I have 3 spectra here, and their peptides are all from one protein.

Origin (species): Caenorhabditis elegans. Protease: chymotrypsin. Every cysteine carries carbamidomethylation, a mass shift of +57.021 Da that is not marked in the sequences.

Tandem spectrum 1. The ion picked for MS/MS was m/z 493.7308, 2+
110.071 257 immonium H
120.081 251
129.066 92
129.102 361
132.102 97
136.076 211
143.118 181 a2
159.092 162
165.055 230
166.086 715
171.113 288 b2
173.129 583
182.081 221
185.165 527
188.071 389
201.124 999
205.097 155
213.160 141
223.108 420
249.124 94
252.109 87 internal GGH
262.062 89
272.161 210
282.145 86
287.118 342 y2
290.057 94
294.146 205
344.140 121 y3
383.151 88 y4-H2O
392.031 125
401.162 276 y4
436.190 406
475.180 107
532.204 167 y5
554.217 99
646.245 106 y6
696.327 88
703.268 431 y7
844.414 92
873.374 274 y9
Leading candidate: IGLGNMGGHM (0.99)

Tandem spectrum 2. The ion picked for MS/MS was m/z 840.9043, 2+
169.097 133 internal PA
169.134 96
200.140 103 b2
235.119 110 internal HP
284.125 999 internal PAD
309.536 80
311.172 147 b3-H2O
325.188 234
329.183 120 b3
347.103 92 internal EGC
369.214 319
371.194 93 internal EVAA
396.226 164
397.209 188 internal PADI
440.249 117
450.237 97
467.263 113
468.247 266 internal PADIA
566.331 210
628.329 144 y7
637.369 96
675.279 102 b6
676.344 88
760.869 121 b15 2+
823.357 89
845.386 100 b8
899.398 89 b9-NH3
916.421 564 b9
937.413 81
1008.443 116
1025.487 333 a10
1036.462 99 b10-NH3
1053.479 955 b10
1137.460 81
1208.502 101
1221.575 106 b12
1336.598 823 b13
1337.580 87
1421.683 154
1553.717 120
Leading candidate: KAEGCEVAAHPADIAAA (0.99)

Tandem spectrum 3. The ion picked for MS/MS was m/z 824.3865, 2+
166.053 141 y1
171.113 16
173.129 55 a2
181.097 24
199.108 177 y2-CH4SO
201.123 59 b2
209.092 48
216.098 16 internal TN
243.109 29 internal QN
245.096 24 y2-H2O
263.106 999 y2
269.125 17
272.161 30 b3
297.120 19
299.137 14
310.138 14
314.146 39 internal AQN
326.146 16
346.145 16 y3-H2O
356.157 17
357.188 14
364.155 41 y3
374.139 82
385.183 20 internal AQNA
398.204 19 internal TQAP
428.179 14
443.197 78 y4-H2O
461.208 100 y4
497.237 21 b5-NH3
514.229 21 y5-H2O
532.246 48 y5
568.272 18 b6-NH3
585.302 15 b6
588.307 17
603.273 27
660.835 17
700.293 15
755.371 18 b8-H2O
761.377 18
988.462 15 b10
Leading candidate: SLAQNASTNTQAPTPM[Oxidation] (0.99)

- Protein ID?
  Probable 3-hydroxyisobutyrate dehydrogenase, mitochondrial (B0250.5, Q9XTI0).

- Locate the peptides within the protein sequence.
  IGLGNMGGHM (7-16), KAEGCEVAAHPADIAAA (41-57), SLAQNASTNTQAPTPM (250-265).

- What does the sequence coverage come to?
  Coverage by residue: 43 of 299 (14%).